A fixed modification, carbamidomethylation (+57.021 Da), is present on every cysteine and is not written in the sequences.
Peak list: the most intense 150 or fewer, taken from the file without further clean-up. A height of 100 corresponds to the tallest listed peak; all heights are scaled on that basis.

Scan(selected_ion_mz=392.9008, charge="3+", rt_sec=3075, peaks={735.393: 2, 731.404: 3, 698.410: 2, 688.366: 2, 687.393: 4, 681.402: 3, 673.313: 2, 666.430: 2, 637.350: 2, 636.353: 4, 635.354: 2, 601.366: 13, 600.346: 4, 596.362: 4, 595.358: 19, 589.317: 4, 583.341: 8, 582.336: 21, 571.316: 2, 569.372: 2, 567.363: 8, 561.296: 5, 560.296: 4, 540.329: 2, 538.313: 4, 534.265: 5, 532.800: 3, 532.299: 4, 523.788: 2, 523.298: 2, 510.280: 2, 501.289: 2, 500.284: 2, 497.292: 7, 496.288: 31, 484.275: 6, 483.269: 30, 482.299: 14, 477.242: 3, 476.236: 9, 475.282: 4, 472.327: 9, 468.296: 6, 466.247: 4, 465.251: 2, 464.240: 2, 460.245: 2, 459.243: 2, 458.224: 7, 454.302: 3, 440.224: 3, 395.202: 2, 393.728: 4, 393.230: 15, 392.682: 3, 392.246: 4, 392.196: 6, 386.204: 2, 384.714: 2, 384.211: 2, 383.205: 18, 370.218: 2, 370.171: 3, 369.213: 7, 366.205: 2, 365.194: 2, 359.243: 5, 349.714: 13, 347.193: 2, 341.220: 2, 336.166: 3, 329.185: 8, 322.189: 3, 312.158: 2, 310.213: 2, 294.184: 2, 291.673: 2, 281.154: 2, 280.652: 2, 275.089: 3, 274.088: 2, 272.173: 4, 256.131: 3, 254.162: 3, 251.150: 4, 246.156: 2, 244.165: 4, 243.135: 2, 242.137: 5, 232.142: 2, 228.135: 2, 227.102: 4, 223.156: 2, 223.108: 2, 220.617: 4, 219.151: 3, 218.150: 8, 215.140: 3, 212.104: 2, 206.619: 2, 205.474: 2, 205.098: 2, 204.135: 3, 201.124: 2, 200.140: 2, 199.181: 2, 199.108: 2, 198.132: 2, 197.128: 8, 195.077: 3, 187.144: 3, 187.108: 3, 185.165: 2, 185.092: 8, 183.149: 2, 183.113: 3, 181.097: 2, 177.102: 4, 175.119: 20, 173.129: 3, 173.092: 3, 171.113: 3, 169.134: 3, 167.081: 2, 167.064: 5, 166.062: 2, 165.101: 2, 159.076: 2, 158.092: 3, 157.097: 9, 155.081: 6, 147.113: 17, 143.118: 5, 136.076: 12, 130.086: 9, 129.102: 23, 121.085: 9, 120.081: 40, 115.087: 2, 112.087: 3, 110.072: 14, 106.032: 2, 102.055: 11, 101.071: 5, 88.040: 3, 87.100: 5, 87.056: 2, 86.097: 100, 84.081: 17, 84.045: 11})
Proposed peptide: RPEIVVAT[Dehydrated]PGR
Certainty: probable, 85%
Mods: dehydration on T8
Theoretical neutral mass: 1175.6775 Da
Precursor mass error: +2.6 ppm
Explained intensity: 38%
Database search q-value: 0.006
Organism: Homo sapiens
Observed mass: 1175.681 Da
Residues the ladder does not order: R1-P2
Identified fragments:
immonium E-H2O	84.045
immonium L/I	86.097
immonium L/I 13C	87.100
immonium E	102.055
immonium R-NH3	112.087
y1-NH3	158.092
y3++	165.101
y1	175.119
y4++	206.619
y2	232.142
y5++	242.137
b2	254.162
y6++	291.673
b3-H2O	365.194
b3	383.205
b3 13C	384.211
y4-NH3	395.202
a4	468.296
y5	483.269
y5 13C	484.275
b4	496.288
b4 13C	497.292
a5	567.363
y6	582.336
y6 13C	583.341
b5	595.358
b5 13C	596.362
y7	681.402

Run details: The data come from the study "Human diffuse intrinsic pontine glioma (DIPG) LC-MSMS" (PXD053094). The sample was obtained from Homo sapiens. The sample: material: anti-Flag immunoprecipitate from whole-cell lysate; extract: Flag affinity pull-down, SDS-PAGE gel bands. Digestion of the proteins employed trypsin. Fragment spectra were generated by HCD and measured on Q Exactive HF.